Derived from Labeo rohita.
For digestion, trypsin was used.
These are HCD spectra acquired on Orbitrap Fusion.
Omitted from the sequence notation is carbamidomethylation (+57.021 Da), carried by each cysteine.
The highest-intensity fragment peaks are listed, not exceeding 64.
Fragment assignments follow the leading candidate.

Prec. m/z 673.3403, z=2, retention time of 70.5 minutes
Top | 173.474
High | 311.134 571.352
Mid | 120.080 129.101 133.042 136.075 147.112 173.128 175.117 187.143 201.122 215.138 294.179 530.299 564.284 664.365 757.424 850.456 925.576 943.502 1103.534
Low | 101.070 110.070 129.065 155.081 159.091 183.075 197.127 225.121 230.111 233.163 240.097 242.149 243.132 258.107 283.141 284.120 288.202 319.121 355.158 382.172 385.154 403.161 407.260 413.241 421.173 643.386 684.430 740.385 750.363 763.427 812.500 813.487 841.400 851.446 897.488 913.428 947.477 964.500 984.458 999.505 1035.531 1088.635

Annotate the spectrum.
147.112 = y1; 294.179 = y2; 407.260 = y3; 763.427 = y6; 850.456 = y7; 964.500 = y8; 1035.531 = y9; 183.075 = b2; 311.134 = b3; 382.172 = b4; 129.101 = y1-H2O; 947.477 = y8-NH3; 155.081 = a2; 283.141 = a3; 101.070 = Imm-Q; 120.080 = Imm-F

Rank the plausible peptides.
[-17.0265]-QAQANSEVQLFK
Probability: 98%

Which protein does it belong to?
Serotransferrin (H4Q32_003929, A0ABQ8MX81), residues 495 to 506 (shared; other genes: 2).

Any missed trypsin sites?
Missed cleavages: none.

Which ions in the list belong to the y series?
y1, y2, y3, y6, y7, y8 and y9.

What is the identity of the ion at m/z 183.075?
What appears at m/z 183.075 is b2, namely the first 2 residues (QA), charge 1+.